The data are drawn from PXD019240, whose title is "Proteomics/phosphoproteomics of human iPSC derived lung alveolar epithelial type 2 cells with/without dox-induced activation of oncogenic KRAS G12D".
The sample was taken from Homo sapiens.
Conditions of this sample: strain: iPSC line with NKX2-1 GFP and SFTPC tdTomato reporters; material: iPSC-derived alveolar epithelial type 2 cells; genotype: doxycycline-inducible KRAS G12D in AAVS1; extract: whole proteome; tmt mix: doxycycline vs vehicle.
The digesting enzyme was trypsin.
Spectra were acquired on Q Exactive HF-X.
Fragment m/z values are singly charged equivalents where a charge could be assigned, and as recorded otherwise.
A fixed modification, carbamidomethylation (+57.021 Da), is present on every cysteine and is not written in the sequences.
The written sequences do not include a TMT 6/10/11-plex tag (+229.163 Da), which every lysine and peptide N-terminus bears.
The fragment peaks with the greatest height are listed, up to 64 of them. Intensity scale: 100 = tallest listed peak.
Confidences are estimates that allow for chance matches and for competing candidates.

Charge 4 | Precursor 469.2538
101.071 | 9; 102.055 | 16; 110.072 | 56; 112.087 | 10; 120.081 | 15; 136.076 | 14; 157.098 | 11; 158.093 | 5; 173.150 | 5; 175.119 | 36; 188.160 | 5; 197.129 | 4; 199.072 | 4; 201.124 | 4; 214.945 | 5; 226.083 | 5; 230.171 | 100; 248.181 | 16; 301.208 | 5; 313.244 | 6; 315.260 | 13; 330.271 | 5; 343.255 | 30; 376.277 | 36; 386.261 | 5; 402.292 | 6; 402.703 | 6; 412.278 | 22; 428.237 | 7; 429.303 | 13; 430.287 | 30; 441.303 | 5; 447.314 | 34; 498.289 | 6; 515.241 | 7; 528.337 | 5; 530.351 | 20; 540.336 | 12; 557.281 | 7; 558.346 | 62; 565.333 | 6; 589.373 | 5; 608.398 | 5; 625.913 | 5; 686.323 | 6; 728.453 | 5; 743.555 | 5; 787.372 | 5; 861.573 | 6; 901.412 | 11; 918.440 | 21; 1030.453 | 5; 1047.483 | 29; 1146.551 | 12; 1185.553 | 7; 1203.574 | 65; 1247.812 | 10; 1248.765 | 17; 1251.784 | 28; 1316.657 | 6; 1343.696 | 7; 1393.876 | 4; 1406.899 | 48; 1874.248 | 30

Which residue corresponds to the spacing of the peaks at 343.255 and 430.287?
The residue mass of serine (S) is 87.032, which matches the gap of 87.032.

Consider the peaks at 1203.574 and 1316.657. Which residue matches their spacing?
That is a gap of 113.083, so it matches leucine or isoleucine (L/I) (residue mass 113.084).

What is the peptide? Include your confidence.
#1 LSQIGVENTEENRR	almost certain

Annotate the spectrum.
- imm Q, 101.071
- imm E, 102.055
- imm R-NH3, 112.087
- int(GV), 157.098
- y1-NH3+, 158.093
- y1+, 175.119
- tag ion, 230.171
- a1+, 315.260
- b1+, 343.255
- a2+, 402.292
- y6++, 402.703
- b2-H2O+, 412.278
- y3-NH3+, 428.237
- b2+, 430.287
- y8-H2O++, 515.241
- a3+, 530.351
- b3-H2O+, 540.336
- y4-NH3+, 557.281
- b3+, 558.346
- y5-NH3+, 686.323
- b5+, 728.453
- y6-NH3+, 787.372
- y7-NH3+, 901.412
- y7+, 918.440
- y8-NH3+, 1030.453
- y8+, 1047.483
- y9+, 1146.551
- y10-H2O+, 1185.553
- y10+, 1203.574
- y11+, 1316.657